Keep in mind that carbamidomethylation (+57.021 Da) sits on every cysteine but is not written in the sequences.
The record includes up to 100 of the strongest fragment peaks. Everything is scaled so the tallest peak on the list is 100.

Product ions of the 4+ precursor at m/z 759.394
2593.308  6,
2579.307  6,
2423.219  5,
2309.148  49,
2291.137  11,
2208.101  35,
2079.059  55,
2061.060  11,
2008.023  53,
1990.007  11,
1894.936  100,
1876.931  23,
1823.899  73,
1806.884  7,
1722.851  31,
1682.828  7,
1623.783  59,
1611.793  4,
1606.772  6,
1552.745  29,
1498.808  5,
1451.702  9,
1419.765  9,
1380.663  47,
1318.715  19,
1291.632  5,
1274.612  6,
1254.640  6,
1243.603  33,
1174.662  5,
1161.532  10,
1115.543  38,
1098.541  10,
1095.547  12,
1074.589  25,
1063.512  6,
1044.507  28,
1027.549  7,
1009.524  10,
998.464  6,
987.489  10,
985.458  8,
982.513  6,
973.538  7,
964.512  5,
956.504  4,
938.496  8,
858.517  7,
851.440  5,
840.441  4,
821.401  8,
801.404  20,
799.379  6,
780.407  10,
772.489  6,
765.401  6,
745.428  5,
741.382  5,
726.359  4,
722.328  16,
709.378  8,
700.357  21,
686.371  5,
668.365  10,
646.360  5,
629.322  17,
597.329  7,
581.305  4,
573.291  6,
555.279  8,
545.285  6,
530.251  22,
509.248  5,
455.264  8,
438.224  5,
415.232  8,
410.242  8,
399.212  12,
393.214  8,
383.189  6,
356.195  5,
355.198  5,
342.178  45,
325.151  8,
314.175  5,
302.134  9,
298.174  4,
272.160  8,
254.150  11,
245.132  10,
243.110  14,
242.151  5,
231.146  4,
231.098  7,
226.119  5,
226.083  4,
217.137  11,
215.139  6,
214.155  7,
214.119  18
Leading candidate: VNQIGTLTEALATVATAHQAGWTAVMSHR, probability 99%
Mods: none
Bonds covered: 23 of 28
Measured neutral mass: 3033.547 Da
Order not shown by the fragments: V1-N2, G5-L7, S27-R29
Peak annotations:
y18+: 1894.936
y17+: 1823.899
y15+: 1623.783
y20+: 2079.059
y19+: 2008.023
y22+: 2309.148
y12+: 1380.663
b3+: 342.178
y10+: 1115.543
y21+: 2208.101
y11+: 1243.603
y16+: 1722.851
y14+: 1552.745
y9+: 1044.507
y18-H2O+: 1876.931
y4+: 530.251
y6+: 700.357
y7+: 801.404
b2+: 214.119
y5+: 629.322
internal NQ: 243.110
y3+: 399.212
y21-H2O++: 1095.547
y20-H2O+: 2061.060
y19-H2O+: 1990.007
internal IGT-H2O: 254.150
y22-H2O+: 2291.137
y8+: 987.489
b10-H2O+: 1009.524
y13+: 1451.702
internal TEA: 302.134
b3-NH3+: 325.151
b4+: 455.264
b9-H2O+: 938.496
internal IGT: 272.160
y17-NH3+: 1806.884
b10+: 1027.549
internal QI-CO: 214.155
internal TE: 231.098
internal TL: 215.139
internal NQI: 356.195
internal QI: 242.151
y13++: 726.359
b9+: 956.504

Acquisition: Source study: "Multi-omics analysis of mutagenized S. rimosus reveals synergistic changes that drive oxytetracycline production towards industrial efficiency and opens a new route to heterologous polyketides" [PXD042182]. Sample: Streptomyces rimosus subsp. rimosus. Conditions of this sample: material: cells. Digestion was done with trypsin. Spectra were acquired on Q Exactive HF. The software merged each recognised isotope cluster into one peak at charge 1.